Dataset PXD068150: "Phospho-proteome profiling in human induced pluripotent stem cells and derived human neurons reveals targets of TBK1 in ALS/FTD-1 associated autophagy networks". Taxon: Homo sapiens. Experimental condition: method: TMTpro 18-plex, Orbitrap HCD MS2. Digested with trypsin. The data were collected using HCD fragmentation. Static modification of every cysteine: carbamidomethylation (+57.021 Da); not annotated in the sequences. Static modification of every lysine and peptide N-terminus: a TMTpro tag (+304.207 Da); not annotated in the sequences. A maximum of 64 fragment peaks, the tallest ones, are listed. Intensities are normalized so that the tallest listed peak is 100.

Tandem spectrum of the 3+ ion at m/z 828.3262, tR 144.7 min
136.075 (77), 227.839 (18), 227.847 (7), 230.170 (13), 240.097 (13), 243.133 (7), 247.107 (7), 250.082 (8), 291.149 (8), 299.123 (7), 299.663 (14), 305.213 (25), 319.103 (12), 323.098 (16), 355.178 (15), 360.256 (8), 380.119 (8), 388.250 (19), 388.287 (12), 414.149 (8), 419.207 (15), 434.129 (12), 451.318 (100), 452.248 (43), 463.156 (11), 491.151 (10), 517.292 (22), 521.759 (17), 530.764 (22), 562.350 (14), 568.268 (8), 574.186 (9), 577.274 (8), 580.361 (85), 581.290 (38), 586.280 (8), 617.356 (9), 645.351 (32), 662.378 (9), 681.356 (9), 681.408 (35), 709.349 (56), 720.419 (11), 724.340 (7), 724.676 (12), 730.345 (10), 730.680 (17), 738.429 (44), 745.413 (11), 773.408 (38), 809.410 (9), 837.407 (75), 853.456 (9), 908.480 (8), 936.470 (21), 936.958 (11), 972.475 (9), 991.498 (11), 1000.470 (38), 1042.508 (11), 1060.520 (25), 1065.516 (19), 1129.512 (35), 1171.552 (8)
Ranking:
* M(+15.99)EQQYES(+79.97)S(+79.97)S(+79.97)DGTEK | 0.99
Modified residues: oxidation on M1, phosphorylation on S7, phosphorylation on S8 and phosphorylation on S9; Monoisotopic mass: 2481.9546 Da; Precursor error: +0.9 ppm; Share of listed intensity explained: 64%; Bond coverage: 11 of 13; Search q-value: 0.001; Protein: Transcriptional regulator ATRX (ATRX, P46100); Precursor neutral mass: 2481.957 Da; Order taken from the database: none
Fragment matches:
451.318 → y1
580.361 → y2
136.075 → imm(Y)
837.407 → b4
709.349 → b3
738.429 → y4
452.248 → b1
581.290 → b2
773.408 → b4-CH4SO
1000.470 → b5
1129.512 → b6
681.408 → y3
645.351 → b3-CH4SO
305.213 → tag ion
517.292 → b2-CH4SO
936.470 → b5-CH4SO
1065.516 → b6-CH4SO
562.350 → y2-H2O
720.419 → y4-H2O
681.356 → a3
972.475 → a5
853.456 → y5
809.410 → a4